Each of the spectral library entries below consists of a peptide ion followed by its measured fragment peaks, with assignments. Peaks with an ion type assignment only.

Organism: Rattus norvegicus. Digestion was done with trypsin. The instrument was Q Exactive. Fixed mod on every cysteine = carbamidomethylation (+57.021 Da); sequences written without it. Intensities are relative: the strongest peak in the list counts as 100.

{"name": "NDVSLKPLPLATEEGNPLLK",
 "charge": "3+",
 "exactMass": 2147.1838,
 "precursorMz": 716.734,
 "MZ": [183.149, 187.144, 202.082, 211.143, 230.077, 260.197, 282.181, 329.146, 339.240, 398.168, 416.179, 470.332, 511.255, 641.404, 752.431, 770.436, 850.469, 867.495, 899.485, 1000.528, 1053.556, 1071.565, 1077.633, 1148.654, 1184.643, 1263.693, 1281.701, 1473.816, 1491.846],
 "intensity": [27, 15, 30, 33, 100, 18, 11, 50, 10, 18, 12, 63, 17, 54, 21, 69, 17, 63, 48, 75, 14, 55, 10, 12, 9, 19, 22, 12, 44],
 "ion": ["int(PL-CO)", "y3 2+", "a2", "int(PL)", "b2", "y2", "int(PLA)", "b3", "int(LKP)", "b4-H2O", "b4", "y4", "b5-H2O", "y6", "y7-H2O", "y7", "b8-NH3", "b8", "y8", "y9", "y10-H2O", "y10", "b10", "b11", "y11", "y12-H2O", "y12", "y14-H2O", "y14"]}
Probability correct: 0.99

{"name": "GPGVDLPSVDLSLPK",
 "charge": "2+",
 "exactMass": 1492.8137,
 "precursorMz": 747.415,
 "MZ": [127.087, 129.102, 155.081, 212.103, 226.155, 244.165, 254.150, 283.176, 311.171, 369.176, 399.187, 408.185, 426.198, 511.289, 539.283, 557.365, 599.300, 661.369, 955.545, 1068.632, 1183.654, 1339.739, 1493.821],
 "intensity": [18, 16, 21, 33, 12, 39, 10, 53, 11, 23, 17, 15, 14, 21, 12, 11, 10, 17, 100, 21, 47, 13, 10],
 "ion": ["a2", "y1-H2O", "b2", "b3", "y2-H2O", "y2", "int(PGV)", "a4", "b4", "int(PGVD)", "int(PSVD)", "b5-H2O", "b5", "a6", "b6", "y5", "int(PSVDLS)", "y13-H2O 2+", "y9", "y10", "y11", "y13", "prec"]}
Probability correct: 0.99